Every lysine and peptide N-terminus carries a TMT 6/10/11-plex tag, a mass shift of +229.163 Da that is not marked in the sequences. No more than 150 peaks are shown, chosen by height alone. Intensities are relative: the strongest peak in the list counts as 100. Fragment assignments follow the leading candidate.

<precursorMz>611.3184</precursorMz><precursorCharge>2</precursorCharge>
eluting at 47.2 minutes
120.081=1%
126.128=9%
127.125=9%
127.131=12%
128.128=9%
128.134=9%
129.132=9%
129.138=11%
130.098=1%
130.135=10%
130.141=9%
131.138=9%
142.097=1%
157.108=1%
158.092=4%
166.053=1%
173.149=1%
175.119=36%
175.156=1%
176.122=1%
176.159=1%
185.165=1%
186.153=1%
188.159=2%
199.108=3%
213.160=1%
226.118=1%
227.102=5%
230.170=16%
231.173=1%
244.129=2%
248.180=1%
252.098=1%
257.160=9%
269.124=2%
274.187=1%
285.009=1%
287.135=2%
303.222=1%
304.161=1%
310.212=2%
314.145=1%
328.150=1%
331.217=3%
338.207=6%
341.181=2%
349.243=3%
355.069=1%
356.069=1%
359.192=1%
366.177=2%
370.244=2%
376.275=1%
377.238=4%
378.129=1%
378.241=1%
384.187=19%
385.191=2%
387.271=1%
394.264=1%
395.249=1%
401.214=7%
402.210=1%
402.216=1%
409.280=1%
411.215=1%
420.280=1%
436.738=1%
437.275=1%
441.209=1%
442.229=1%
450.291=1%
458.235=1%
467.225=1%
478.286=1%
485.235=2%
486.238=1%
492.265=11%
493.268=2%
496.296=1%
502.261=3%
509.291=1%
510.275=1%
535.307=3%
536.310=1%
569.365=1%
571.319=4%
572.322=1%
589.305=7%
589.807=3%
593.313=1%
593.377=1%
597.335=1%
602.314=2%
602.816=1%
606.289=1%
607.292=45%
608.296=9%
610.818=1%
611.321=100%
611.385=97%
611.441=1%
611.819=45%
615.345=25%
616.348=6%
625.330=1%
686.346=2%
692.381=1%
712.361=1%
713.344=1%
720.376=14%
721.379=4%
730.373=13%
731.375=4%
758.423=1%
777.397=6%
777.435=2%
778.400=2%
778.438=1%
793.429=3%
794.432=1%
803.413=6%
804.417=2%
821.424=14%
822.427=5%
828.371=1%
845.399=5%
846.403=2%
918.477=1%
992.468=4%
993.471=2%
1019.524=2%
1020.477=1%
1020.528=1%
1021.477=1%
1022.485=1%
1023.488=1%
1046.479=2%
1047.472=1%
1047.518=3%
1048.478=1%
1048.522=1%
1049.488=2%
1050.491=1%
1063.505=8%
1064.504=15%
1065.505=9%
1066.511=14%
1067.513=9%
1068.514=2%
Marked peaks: 175.119: y(1), 304.161: y(2), 401.214: y(3), 502.261: y(4), 615.345: y(5), 730.373: y(6), 845.399: y(7), 377.238: b(1), 492.265: b(2), 607.292: b(3), 720.376: b(4), 821.424: b(5), 918.477: b(6), 1047.518: b(7), 157.108: y(1)-H2O, 158.092: y(1)-NH3, 287.135: y(2)-NH3, 384.187: y(3)-NH3, 485.235: y(4)-NH3, 597.335: y(5)-H2O, 712.361: y(6)-H2O, 713.344: y(6)-NH3, 828.371: y(7)-NH3, 803.413: b(5)-H2O, 349.243: a(1), 692.381: a(4), 793.429: a(5), 1019.524: a(7), 602.314: prec-H2O 2+, 611.321: prec 2+, 199.108: int(TP), 227.102: int(PE), 328.150: int(TPE), 120.081: Imm-F, 230.170: tag ion, 126.128: reporter, 127.125: reporter, 127.131: reporter, 128.128: reporter, 128.134: reporter, 129.132: reporter, 129.138: reporter, 130.135: reporter, 130.141: reporter, 131.138: reporter, 176.122: y(1) isotope, 231.173: tag ion isotope, 378.241: b(1) isotope, 385.191: y(3)-NH3 isotope, 402.216: y(3) isotope, 486.238: y(4)-NH3 isotope, 493.268: b(2) isotope, 602.816: prec-H2O 2+ isotope, 608.296: b(3) isotope, 611.819: prec 2+ isotope, 616.348: y(5) isotope, 721.379: b(4) isotope, 731.375: y(6) isotope, 794.432: a(5) isotope, 804.417: b(5)-H2O isotope, 822.427: b(5) isotope, 846.403: y(7) isotope, 1020.528: a(7) isotope, 1048.522: b(7) isotope
Peptide matches:
#1 FDDITPER, confident
Modified residues: only the fixed ones; Error: -1.4 ppm; Observed mass: 1220.622 Da

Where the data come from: Derived from Drosophila melanogaster. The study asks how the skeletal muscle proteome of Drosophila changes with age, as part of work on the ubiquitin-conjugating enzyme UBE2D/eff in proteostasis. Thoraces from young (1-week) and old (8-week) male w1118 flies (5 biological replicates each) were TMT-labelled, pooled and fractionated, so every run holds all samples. Conditions of this sample: run type: fraction series; strain: w1118; material: thorax (skeletal muscle), male; mixed conditions: age 1 week and 8 weeks; fraction: 5. The peptides come from proteins digested with trypsin. The mass spectrometer used was Orbitrap Fusion, with HCD as the fragmentation method.